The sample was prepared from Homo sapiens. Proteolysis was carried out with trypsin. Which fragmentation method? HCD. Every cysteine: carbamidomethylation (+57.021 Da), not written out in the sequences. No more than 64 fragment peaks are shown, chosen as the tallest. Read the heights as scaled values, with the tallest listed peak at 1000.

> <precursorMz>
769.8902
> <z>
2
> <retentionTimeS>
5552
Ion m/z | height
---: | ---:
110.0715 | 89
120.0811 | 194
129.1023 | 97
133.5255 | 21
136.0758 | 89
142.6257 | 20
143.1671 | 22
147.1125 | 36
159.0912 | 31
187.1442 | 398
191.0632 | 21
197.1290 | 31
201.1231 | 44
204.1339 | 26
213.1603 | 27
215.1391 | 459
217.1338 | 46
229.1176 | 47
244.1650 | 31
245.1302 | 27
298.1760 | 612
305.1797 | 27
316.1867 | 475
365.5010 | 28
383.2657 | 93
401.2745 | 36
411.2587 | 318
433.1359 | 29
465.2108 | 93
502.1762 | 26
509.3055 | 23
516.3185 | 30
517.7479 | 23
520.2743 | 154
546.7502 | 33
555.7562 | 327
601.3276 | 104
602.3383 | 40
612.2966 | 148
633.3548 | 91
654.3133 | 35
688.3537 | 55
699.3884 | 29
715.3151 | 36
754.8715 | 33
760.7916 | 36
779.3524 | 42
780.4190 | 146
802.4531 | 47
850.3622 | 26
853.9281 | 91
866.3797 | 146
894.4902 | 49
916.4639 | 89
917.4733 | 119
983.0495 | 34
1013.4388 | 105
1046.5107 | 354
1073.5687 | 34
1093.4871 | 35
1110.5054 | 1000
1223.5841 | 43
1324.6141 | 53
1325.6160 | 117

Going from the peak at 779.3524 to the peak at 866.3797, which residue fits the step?
Spacing 87.0273 -> serine (S), residue mass 87.0320.

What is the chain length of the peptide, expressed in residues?
13 residues.

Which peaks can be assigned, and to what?
ion	m/z
immonium F	120.0811
y1-H2O	129.1023
y1	147.1125
immonium W	159.0912
a2	187.1442
b2-H2O	197.1290
y2	204.1339
b2	215.1391
PF-CO internal	217.1338
PF internal	245.1302
b3-H2O	298.1760
b3	316.1867
b4-H2O	411.2587
y4	465.2108
y9-H2O^2	546.7502
y9^2	555.7562
y10^2	612.2966
y11-NH3^2	654.3133
y6	779.3524
y7	866.3797
y8	1013.4388
y9-NH3	1093.4871
y9	1110.5054
y10	1223.5841

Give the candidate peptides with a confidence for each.
TLTLPFSWQNM(ox)GK (confident, 99%)

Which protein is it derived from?
Zinc finger protein 770 (ZNF770, Q6IQ21), residues 405 to 417.